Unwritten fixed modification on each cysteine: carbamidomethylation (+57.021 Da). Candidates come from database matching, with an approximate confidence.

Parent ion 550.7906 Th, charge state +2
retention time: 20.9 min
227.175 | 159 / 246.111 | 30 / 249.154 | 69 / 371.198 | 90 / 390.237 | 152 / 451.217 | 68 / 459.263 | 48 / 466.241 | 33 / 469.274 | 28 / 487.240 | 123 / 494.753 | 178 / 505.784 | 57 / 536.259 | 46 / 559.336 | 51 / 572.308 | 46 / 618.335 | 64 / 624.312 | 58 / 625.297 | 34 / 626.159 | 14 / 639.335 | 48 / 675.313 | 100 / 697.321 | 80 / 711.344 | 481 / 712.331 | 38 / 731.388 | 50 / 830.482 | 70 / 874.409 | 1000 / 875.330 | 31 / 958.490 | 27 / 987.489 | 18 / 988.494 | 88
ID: LIYSSAFSGR - 0.99
Chemical formula: C50H77N13O15; Theoretical neutral mass: 1099.5662 Da; Precursor mass error: +0.4 ppm; Stretches of unproven order: S5-A6, F7-R10
Labelled peaks: 466.241 is y_4 | 624.312 is y_6 | 711.344 is y_7 | 874.409 is y_8 | 987.489 is y_9 | 227.175 is b_2 | 390.237 is b_3 | 459.263 is b_4-H2O | 246.111 is int(SSA) | 451.217 is int(IYSS)

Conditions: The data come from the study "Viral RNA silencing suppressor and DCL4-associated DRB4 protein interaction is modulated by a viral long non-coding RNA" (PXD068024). Source species: Nicotiana benthamiana. The sample: material: leaf; treatment: TurboID-EYFP-p14 (bait); extract: streptavidin enrichment of biotinylated proteins; dose: 200 µM biotin; time: 40 h post-infiltration plus 6 h biotin; method: timsTOF Pro 2, DDA. Proteins were cut into peptides with trypsin.